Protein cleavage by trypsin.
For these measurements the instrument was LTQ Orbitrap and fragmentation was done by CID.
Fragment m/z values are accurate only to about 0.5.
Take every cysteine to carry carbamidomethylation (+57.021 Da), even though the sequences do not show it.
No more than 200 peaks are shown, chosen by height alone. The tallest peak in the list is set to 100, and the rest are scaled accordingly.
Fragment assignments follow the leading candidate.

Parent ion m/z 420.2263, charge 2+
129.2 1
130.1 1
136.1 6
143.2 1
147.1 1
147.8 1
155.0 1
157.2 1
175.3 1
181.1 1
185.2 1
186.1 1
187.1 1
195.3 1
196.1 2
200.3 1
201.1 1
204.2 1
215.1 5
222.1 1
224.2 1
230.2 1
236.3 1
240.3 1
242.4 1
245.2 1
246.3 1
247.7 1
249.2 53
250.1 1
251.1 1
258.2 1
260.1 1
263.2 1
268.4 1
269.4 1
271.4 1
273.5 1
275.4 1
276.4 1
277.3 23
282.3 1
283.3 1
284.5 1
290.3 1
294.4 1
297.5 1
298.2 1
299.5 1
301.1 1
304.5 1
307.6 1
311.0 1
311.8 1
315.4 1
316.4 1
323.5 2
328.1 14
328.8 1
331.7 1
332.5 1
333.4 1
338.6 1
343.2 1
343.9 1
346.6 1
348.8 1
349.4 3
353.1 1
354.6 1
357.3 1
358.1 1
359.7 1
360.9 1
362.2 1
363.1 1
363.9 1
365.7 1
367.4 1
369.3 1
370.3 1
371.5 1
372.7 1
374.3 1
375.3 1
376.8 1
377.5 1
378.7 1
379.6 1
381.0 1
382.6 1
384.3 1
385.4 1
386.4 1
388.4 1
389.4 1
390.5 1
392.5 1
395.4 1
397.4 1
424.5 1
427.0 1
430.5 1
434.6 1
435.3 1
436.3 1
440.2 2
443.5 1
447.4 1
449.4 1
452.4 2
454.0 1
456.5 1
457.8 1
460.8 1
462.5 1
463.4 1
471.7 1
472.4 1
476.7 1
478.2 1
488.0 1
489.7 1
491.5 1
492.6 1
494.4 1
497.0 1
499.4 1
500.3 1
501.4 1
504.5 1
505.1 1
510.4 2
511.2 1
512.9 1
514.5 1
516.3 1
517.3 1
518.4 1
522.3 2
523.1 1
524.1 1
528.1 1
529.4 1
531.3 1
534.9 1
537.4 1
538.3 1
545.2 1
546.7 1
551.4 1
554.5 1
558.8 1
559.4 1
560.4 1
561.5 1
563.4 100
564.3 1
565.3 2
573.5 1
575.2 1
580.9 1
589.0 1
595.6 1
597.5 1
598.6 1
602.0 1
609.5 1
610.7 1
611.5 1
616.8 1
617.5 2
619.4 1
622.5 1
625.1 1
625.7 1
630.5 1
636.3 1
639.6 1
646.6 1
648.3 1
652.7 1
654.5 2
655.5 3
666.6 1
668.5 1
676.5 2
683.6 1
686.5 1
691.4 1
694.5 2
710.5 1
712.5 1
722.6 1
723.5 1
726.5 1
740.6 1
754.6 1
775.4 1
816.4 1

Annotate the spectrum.
y2+ = 215.1, y5+ = 563.4, b2+ = 277.3, b3+ = 440.2, a2+ = 249.2, a6+ = 694.5, y5+ isotope = 564.3

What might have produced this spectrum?
YIYGKPV
Reliability: 0.95

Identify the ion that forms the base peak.
The peak at m/z 563.4 comes from y5+, that is, the last 5 residues (YGKPV), charge 1+.

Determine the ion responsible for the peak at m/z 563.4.
The ion y5+ accounts for m/z 563.4: the last 5 residues (YGKPV), charge 1+.